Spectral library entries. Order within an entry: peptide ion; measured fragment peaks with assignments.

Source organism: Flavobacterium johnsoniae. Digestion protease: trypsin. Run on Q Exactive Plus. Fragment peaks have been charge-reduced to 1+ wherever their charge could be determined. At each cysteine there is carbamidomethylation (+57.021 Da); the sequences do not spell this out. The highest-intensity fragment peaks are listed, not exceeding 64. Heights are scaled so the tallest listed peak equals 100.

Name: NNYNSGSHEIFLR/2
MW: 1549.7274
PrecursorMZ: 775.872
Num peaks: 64
110.071 6 H immonium
129.102 8
136.076 20 Y immonium
147.113 4
167.044 2
175.119 28 y(1)
184.072 19
195.040 4
201.098 5 a(2)
212.067 25 b(2)-17
229.093 77 b(2)
244.093 5
250.118 5 int. NY-28
278.114 3 int. NY
288.203 6 y(2)
330.110 2
347.134 3
358.104 3
374.150 3 b(3)-18
375.129 9 b(3)-17
392.157 28 b(3)
407.731 4 y(6)^2
416.153 2
418.242 5 y(3)-17
435.273 29 y(3)
444.152 2
461.179 4
468.257 8
472.142 2
489.168 3 b(4)-17
506.192 2
514.276 2
548.354 17 y(4)
593.235 2 b(5)
653.313 7 y(11)-17^2
677.397 20 y(5)
701.824 5
714.837 3
715.326 9
715.837 6
718.852 5 y(12)^2
723.843 7
750.341 3
758.849 21
759.362 19
814.457 20 y(6)
901.488 17 y(7)
958.514 54 y(8)
959.695 2
1028.531 2
1045.541 73 y(9)
1047.554 4
1116.479 3 b(10)
1125.538 4
1142.559 12 y(10)-17
1159.585 100 y(10)
1161.605 6
1170.580 4
1247.520 3
1305.621 5 y(11)-17
1322.648 69 y(11)
1359.589 3 b(12)-17
1447.662 44
1533.707 63
Certainty: almost certain